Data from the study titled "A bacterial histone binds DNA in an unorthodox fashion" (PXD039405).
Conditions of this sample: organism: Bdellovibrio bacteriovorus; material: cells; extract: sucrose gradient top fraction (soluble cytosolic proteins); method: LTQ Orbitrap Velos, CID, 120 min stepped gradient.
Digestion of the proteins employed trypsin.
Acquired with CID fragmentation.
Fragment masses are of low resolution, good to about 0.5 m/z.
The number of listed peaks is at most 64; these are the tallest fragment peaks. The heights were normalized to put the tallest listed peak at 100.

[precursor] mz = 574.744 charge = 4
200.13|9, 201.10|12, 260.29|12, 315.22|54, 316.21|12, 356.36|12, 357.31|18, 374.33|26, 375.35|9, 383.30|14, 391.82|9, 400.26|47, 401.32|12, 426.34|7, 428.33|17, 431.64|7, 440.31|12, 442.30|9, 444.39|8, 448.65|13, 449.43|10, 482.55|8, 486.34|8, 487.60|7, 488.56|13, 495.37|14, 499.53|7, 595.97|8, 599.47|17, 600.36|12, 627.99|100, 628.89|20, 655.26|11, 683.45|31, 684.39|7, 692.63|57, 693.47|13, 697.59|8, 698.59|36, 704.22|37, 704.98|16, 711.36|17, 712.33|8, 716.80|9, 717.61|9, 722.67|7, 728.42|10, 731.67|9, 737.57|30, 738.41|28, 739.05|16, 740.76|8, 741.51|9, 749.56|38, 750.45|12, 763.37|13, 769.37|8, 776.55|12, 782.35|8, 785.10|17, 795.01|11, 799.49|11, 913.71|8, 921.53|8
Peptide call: WFHEQANEGYQHASMM(+15.99)GEK
Match probability: 0.55
Lower-ranked matches: WFHEQANEGYQHASM(+15.99)MGEK (0.45)
Same sequence; the site is what is uncertain.
Species: Bdellovibrio bacteriovorus
Observed mass: 2294.947 Da
Peaks accounted for (best match): 769.37 y7 | 599.47 y10^2 +YQH | 627.99 y11^2 +G | 692.63 y12^2 +E | 749.56 y13^2 +N | 785.10 y14^2 +A | 913.71 y16^2 +EQ | 704.22 y18^3 +FH | 728.42 b5 | 799.49 b6 +A | 683.45 y12-H2O^2 | 782.35 b6-NH3 | 400.26 b6^2 or y10^3